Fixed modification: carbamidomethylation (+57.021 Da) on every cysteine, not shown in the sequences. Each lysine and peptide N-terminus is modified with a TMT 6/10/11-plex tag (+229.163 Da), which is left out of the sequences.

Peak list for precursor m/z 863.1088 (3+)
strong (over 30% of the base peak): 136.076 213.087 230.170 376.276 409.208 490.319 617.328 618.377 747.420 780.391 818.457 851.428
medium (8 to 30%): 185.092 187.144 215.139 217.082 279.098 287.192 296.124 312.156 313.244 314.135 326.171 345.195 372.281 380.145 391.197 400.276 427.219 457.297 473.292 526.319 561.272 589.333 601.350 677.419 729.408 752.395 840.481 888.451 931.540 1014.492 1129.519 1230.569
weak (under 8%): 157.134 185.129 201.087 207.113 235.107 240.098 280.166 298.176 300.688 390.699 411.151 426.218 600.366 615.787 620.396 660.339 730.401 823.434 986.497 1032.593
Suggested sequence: GIGCYAYDTPDLTLAEQNK (prob. 99%)
Modified residues: only the fixed ones
Formula: C108[13C]8H181N25[15N]2O37S
Intensity explained: 83%
Bond coverage: 16 of 18
Taxon: Mus musculus
Stretches of unproven order: P10-L12
Peak identities: 213.087 (int PD) | 136.076 (imm. Y) | 230.170 (intact tag) | 490.319 (y2) | 376.276 (y1) | 851.428 (b6) | 818.457 (y5) | 618.377 (y3) | 617.328 (b4) | 780.391 (b5) | 747.420 (y4) | 1129.519 (b8) | 326.171 (int PDL) | 601.350 (y3-NH3) | 1014.492 (b7) | 185.092 (int PD-CO) | 217.082 (int DT) | 1230.569 (b9) | 473.292 (y2-NH3) | 279.098 (int YD) | 752.395 (a5) | 931.540 (y6) | 215.139 (int LT) | 187.144 (int LT-CO) | 400.276 (b2) | 427.219 (int TPDL) | 589.333 (a4) | 457.297 (b3) | 314.135 (int DTP) | 380.145 (int YDT) | 729.408 (y4-H2O) | 296.124 (int DTP-H2O) | 287.192 (b1) | 372.281 (a2) | 986.497 (a7) | 207.113 (int YA-CO) | 235.107 (int YA) | 201.087 (int AE) | 600.366 (y3-H2O) | 823.434 (a6) | 157.134 (int LA-CO) | 1032.593 (y7) | 185.129 (int LA)

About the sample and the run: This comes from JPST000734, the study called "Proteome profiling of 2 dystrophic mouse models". Organism of origin: Mus musculus. Sample conditions: strain: C57BL/6 background; material: tibialis anterior muscle; health: mixed: healthy and Duchenne muscular dystrophy models; time: 80 weeks of age; multiplexed genotypes: wild type, mdx, mdx52 (3 mice each); fraction: IEF fraction 18. The enzyme used for digestion was trypsin. MS/MS on Q Exactive, fragmentation by HCD.